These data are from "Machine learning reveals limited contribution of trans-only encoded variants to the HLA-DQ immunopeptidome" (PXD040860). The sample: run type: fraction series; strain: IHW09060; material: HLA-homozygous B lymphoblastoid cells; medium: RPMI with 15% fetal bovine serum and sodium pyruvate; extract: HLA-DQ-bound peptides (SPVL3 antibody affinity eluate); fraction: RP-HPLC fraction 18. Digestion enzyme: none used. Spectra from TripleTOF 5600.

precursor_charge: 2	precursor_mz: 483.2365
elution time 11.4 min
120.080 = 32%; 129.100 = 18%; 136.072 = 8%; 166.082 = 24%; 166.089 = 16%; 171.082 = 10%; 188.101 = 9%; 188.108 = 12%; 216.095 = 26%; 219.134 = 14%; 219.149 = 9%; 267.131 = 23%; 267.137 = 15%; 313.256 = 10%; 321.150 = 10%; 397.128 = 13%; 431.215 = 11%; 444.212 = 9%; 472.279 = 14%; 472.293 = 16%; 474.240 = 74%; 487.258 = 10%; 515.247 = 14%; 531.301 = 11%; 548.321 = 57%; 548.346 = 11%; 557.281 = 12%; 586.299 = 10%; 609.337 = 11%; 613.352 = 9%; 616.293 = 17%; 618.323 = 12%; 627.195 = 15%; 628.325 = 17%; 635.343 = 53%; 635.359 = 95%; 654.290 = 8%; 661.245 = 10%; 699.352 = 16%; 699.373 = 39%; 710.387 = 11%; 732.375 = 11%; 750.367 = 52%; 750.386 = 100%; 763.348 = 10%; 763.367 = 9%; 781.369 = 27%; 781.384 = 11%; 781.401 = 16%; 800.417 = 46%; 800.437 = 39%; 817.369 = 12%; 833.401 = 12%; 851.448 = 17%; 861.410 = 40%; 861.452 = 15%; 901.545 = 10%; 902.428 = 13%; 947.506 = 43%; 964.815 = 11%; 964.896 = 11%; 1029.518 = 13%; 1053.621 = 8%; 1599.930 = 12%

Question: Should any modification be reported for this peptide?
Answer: No modification to report.

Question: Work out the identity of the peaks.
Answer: 548.321 is y4; 635.359 is y5; 750.386 is y6; 851.448 is y7; 216.095 is b2; 628.325 is b6; 321.150 is y2-NH3; 531.301 is y4-NH3; 618.323 is y5-NH3; 732.375 is y6-H2O; 833.401 is y7-H2O; 188.101 is a2; 474.240 is prec-H2O++

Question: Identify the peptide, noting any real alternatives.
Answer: NTDSPLRY (probable); alternatively QSAFPPATF (unlikely)

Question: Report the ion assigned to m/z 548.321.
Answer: m/z 548.321 is assigned as y4, that is, the last 4 residues (PLRY), charge 1+.

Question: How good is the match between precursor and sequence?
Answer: Theory gives m/z 483.2380; the error is then -3.1 ppm.

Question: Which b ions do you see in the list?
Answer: b2 and b6.

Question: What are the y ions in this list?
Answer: y4, y5, y6 and y7.